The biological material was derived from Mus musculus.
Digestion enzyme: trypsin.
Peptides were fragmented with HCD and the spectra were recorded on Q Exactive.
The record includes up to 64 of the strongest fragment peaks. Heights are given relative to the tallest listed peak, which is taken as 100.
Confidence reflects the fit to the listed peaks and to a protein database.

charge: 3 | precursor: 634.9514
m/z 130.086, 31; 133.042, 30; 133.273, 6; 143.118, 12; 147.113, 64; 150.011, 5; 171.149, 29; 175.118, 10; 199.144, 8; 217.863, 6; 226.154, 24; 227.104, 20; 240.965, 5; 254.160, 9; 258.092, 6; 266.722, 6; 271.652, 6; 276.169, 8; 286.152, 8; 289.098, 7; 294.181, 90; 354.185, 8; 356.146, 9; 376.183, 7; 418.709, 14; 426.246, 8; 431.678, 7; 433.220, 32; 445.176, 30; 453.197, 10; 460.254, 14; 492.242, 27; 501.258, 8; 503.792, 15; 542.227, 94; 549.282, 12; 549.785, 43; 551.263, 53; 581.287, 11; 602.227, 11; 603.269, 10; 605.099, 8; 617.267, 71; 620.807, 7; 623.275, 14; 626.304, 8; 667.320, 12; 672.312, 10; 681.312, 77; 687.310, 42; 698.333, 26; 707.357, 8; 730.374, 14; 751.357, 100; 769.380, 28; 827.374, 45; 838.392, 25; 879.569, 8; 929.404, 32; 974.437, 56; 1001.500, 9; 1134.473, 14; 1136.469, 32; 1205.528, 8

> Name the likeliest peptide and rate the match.
KPPEESTC[+57.0215]FERPC[+47.9847]FK
ID confidence: 90%
Also possible: nothing close

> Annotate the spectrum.
- y_1-NH3, 130.086
- imm(C(cam)), 133.042
- y_1, 147.113
- b_2, 226.154
- int(PE), 227.104
- int(RP), 254.160
- y_2-H2O, 276.169
- int(ER), 286.152
- y_2, 294.181
- int(PEE), 356.146
- b_7-H2O 2+, 376.183
- int(FER), 433.220
- y_3, 445.176
- int(PPEE), 453.197
- y_4, 542.227
- b_5, 581.287
- b_10 2+, 603.269
- b_11-H2O 2+, 672.312
- b_11 2+, 681.312
- y_5, 698.333
- b_7-H2O, 751.357
- b_7, 769.380
- y_6, 827.374
- b_8, 929.404
- y_7, 974.437
- y_8, 1134.473
- b_10, 1205.528